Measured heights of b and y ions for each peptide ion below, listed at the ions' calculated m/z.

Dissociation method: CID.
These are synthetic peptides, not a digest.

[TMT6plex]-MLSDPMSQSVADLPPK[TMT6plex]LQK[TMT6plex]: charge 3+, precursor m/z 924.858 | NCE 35
361.211 : 5 (b1+);
376.276 : 9 (y1+);
474.295 : 7 (b2+);
487.842 : 6 (y4++);
504.334 : 5 (y2+);
536.368 : 12 (y5++);
561.327 : 7 (b3+);
584.895 : 75 (y6++);
617.418 : 8 (y3+);
641.437 : 65 (y7++);
676.354 : 88 (b4+);
698.950 : 7 (y8++);
734.469 : 8 (y9++);
773.406 : 7 (b5+);
784.003 : 5 (y10++);
827.519 : 8 (y11++);
904.447 : 42 (b6+);
935.064 : 2 (y13++);
974.676 : 7 (y4+);
991.479 : 11 (b7+);
1049.111 : 77 (y15++);
1071.729 : 23 (y5+);
1078.578 : 4 (b16++);
1106.624 : 3 (y16++);
1119.538 : 9 (b8+);
1135.120 : 4 (b17++);
1150.140 : 4 (y17++);
1168.782 : 100 (y6+);
1199.150 : 5 (b18++);
1206.570 : 10 (b9+);
1281.866 : 11 (y7+);
1305.638 : 3 (b10+);
1376.675 : 4 (b11+);
1396.893 : 7 (y8+);
1467.930 : 6 (y9+);
1491.702 : 30 (b12+);
1604.786 : 16 (b13+)

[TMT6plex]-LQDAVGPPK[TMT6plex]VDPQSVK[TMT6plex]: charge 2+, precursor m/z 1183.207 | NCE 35
376.276 : 4 (y1+);
471.313 : 1 (b2+);
475.344 : 1 (y2+);
562.376 : 5 (y3+);
586.340 : 19 (b3+);
657.377 : 9 (b4+);
690.435 : 1 (y4+);
728.450 : 2 (y9++);
732.453 : 1 (b10++);
756.445 : 14 (b5+);
776.977 : 6 (y10++);
787.488 : 86 (y5+);
789.966 : 11 (b11++);
805.488 : 6 (y11++);
813.467 : 14 (b6+);
855.022 : 1 (y12++);
890.540 : 17 (y13++);
902.514 : 7 (y6+);
910.520 : 1 (b7+);
948.054 : 1 (y14++);
995.572 : 3 (b15++);
1001.583 : 2 (y7+);
1012.083 : 3 (y15++);
1358.841 : 1 (y8+);
1364.830 : 3 (b9+);
1455.894 : 3 (y9+);
1463.899 : 8 (b10+);
1552.946 : 16 (y10+);
1578.926 : 100 (b11+);
1609.968 : 22 (y11+);
1709.036 : 4 (y12+);
1780.073 : 15 (y13+);
1804.037 : 1 (b13+);
1990.137 : 3 (b15+)

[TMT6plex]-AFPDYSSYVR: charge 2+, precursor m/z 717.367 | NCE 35
274.187 : 1 (y2+);
301.207 : 22 (b1+);
437.251 : 2 (y3+);
448.276 : 27 (b2+);
493.733 : 1 (y8++);
524.283 : 2 (y4+);
567.267 : 1 (y9++);
611.315 : 3 (y5+);
660.355 : 84 (b4+);
774.378 : 100 (y6+);
823.419 : 4 (b5+);
889.405 : 3 (y7+);
910.451 : 4 (b6+);
986.458 : 41 (y8+);
997.483 : 8 (b7+);
1133.526 : 17 (y9+);
1160.546 : 6 (b8+);
1259.615 : 9 (b9+)

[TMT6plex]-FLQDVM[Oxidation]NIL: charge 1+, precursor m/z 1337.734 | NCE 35
377.239 : 1 (b1+);
490.323 : 5 (b2+);
618.381 : 10 (b3+);
733.408 : 56 (b4+);
832.477 : 36 (b5+);
961.502 : 2 (y8+);
979.512 : 14 (b6+);
1093.555 : 32 (b7+);
1206.639 : 100 (b8+)

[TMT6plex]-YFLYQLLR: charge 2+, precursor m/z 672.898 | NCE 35
288.203 : 5 (y2+);
393.234 : 47 (b1+);
401.287 : 7 (y3+);
529.346 : 21 (y4+);
540.302 : 43 (b2+);
653.386 : 100 (b3+);
692.409 : 32 (y5+);
805.493 : 39 (y6+);
816.449 : 42 (b4+);
944.508 : 88 (b5+);
952.561 : 100 (y7+);
1057.592 : 75 (b6+);
1170.676 : 44 (b7+)

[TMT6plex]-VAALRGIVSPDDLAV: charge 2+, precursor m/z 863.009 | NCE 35
302.207 : 3 (y3+);
329.239 : 53 (b1+);
400.276 : 43 (b2+);
455.805 : 1 (b7++);
471.313 : 2 (b3+);
505.340 : 3 (b8++);
548.856 : 5 (b9++);
584.397 : 1 (b4+);
597.382 : 1 (b10++);
627.856 : 9 (y12++);
629.314 : 3 (y6+);
654.896 : 37 (b11++);
663.375 : 4 (y13++);
698.893 : 12 (y14++);
712.409 : 100 (b12++);
716.346 : 7 (y7+);
740.498 : 5 (b5+);
768.951 : 36 (b13++);
797.519 : 4 (b6+);
804.470 : 60 (b14++);
815.415 : 5 (y8+);
910.604 : 5 (b7+);
1009.672 : 12 (b8+);
1096.704 : 10 (b9+);
1254.705 : 1 (y12+);
1325.742 : 2 (y13+);
1396.779 : 4 (y14+);
1423.811 : 1 (b12+)

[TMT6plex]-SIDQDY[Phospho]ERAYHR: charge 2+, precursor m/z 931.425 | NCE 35
317.202 : 3 (b1+);
416.215 : 1 (y6++);
430.286 : 5 (b2+);
475.241 : 7 (y3+);
545.313 : 100 (b3+);
546.278 : 35 (y4+);
595.243 : 1 (y8++);
659.272 : 10 (y9++);
673.372 : 10 (b4+);
702.379 : 22 (y5+);
716.786 : 3 (y10++);
773.328 : 7 (y11++);
775.840 : 4 (b10++);
788.399 : 76 (b5+);
831.422 : 14 (y6+);
844.369 : 22 (b11++);
1031.428 : 3 (b6+);
1074.452 : 44 (y7+);
1160.471 : 13 (b7+);
1189.479 : 5 (y8+);
1316.572 : 2 (b8+);
1317.537 : 43 (y9+);
1387.609 : 6 (b9+);
1432.564 : 3 (y10+);
1545.648 : 3 (y11+);
1550.673 : 3 (b10+);
1687.731 : 18 (b11+)

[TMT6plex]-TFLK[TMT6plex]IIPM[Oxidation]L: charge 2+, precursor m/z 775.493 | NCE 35
279.137 : 1 (y2+);
331.218 : 1 (b1+);
376.190 : 31 (y3+);
474.818 : 9 (b4++);
478.286 : 1 (b2+);
489.274 : 3 (y4+);
531.360 : 37 (b5++);
587.902 : 100 (b6++);
591.370 : 2 (b3+);
636.428 : 3 (b7++);
709.946 : 10 (b8++);
948.628 : 4 (b4+);
959.616 : 2 (y6+);
1061.712 : 10 (b5+);
1072.700 : 1 (y7+);
1174.796 : 67 (b6+);
1219.769 : 1 (y8+)